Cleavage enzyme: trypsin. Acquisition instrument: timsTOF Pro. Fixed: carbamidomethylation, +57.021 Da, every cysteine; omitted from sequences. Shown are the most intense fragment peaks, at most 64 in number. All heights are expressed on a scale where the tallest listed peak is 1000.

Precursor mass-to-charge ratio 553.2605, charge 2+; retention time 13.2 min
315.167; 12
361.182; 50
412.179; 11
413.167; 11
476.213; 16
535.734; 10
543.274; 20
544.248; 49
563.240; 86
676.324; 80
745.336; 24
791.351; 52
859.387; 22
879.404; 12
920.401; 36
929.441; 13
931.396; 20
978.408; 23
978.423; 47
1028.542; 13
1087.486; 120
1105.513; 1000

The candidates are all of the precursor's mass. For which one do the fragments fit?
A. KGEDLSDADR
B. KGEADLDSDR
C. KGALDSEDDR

Candidate A, KGEDLSDADR.

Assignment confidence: 0.99
Labelled peaks: 315.167 b3, 361.182 y3, 412.179 b4-H2O, 413.167 b4-NH3, 476.213 y4, 543.274 b5, 544.248 p-H2O^2, 563.240 y5, 676.324 y6, 745.336 b7, 791.351 y7, 920.401 y8, 931.396 b9, 1105.513 p